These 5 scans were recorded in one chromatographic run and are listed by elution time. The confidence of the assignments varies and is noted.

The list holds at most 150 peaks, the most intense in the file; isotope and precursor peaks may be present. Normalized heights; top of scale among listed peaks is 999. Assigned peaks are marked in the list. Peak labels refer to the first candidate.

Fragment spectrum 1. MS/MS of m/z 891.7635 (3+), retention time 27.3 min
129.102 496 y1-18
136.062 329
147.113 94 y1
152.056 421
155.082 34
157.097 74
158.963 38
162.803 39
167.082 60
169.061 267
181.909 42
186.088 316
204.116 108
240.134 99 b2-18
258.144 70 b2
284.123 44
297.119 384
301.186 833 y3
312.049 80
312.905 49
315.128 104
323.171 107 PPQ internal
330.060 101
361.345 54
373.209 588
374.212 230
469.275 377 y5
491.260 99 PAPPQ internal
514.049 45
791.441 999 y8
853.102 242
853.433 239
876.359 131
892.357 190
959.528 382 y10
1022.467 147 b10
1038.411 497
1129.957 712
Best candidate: KETTSGTSTEPVKNSS[Phospho]PAPPQPAPGK [favoured] or KETTSGTSTEPVKNS[Phospho]SPAPPQPAPGK [outside chance]
The doubt is over which residue is modified.

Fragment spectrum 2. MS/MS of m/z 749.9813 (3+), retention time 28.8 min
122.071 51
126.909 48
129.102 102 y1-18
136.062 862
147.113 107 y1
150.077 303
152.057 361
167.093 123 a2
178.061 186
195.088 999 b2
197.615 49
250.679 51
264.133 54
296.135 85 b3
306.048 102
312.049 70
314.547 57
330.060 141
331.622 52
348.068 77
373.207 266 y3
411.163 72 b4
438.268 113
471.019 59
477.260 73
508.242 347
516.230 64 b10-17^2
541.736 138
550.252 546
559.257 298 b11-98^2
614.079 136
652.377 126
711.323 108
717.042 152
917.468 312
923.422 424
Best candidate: GHTDTEGRPPS[Phospho]PPPTST[Phospho]PEK [uncertain] or GHTDTEGRPPS[Phospho]PPPTS[Phospho]TPEK [outside chance] or GHTDTEGRPPS[Phospho]PPPT[Phospho]STPEK [outside chance] or GHTDT[Phospho]EGRPPSPPPTST[Phospho]PEK [outside chance]
The doubt is over which residue is modified.

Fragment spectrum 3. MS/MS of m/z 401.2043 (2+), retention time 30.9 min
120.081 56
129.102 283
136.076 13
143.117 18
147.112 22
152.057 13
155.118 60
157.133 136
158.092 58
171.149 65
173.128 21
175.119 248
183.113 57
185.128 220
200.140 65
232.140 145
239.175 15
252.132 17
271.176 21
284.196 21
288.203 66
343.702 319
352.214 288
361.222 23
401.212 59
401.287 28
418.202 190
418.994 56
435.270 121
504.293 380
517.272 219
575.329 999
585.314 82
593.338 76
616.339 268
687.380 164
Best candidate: none found

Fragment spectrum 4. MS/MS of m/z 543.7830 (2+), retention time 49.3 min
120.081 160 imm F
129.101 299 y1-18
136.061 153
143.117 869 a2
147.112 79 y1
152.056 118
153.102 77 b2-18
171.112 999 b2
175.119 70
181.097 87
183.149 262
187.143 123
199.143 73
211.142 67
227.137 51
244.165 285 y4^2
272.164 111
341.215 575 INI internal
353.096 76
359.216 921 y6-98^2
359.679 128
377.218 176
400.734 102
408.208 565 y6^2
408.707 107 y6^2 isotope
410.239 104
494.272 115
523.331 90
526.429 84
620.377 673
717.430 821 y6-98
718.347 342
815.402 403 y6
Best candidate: VATFT[Phospho]INIK [uncertain]

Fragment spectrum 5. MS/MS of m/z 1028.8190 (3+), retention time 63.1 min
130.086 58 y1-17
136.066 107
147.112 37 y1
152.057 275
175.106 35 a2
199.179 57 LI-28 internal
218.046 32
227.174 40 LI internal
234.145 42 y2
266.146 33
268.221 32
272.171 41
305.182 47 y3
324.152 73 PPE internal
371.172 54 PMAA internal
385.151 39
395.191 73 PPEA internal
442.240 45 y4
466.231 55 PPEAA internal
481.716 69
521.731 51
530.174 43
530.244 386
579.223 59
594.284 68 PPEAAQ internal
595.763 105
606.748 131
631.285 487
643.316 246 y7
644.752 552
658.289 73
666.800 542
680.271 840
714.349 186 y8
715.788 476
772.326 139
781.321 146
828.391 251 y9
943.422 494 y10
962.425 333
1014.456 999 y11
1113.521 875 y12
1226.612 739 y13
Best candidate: TTPPEAAQNGQS[Phospho]PMAALILVADNAGGSHASK [favoured] or TT[Phospho]PPEAAQNGQSPMAALILVADNAGGSHASK [outside chance]
The doubt is over which residue is modified.

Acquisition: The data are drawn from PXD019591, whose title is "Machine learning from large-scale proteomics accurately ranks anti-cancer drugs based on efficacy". The origin of the sample is Homo sapiens. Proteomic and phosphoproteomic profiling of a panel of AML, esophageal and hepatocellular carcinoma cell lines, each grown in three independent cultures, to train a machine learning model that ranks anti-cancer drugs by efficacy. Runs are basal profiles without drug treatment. Recorded for this sample: material: cancer cell line. Digestion enzyme: trypsin. These spectra were measured on Q Exactive Plus.